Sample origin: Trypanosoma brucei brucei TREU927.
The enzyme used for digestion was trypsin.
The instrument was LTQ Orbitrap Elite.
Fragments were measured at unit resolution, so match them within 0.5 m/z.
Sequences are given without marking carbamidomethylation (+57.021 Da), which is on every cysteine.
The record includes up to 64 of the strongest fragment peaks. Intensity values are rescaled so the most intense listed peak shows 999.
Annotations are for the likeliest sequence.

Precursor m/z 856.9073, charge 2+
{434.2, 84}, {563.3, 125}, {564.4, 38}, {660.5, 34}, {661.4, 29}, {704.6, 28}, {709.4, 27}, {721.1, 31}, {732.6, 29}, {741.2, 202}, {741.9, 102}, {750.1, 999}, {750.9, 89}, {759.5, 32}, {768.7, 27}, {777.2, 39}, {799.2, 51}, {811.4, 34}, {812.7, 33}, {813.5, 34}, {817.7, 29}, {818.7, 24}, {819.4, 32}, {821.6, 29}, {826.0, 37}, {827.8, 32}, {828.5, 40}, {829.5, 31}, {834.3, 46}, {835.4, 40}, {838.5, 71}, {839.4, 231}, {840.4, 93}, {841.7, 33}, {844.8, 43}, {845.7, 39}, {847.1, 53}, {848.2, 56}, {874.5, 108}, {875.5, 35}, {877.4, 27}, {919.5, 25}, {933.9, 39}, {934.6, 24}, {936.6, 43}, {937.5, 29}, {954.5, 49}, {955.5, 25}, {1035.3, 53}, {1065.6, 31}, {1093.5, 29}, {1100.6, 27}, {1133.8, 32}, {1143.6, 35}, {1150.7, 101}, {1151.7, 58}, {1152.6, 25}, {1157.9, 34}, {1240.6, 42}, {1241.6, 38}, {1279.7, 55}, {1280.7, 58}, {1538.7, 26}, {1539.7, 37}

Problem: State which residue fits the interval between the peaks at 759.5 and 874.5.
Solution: The distance between the peaks is 115.0, which fits the residue mass of aspartate (D), 115.0.

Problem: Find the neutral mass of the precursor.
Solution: Using (m/z − 1.00728) × 2, the mass is 1711.800 Da.

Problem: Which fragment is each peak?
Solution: y3 at 434.2 | y4 at 563.3 | y6 at 839.4 | y7 at 954.5 | y11++ at 750.1 | b6 at 759.5 | b7 at 874.5 | b9 at 1150.7 | b10 at 1279.7 | b12 at 1538.7 | y8-NH3 at 1093.5 | y9-NH3 at 1240.6 | y4 iso1 at 564.4 | y6 iso1 at 840.4 | b7 iso1 at 875.5 | y7 iso1 at 955.5 | b9 iso1 at 1151.7 | y9-NH3 iso1 at 1241.6

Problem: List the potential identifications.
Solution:
1) VDQIFRDFEEMQR - 99%

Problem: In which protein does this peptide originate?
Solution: Chaperone protein DNAJ, putative (Tb11.03.0110, Q387E9), residues 192 to 204.

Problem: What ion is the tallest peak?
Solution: m/z 750.1 = y11++; the last 11 residues (QIFRDFEEMQR), charge 2+.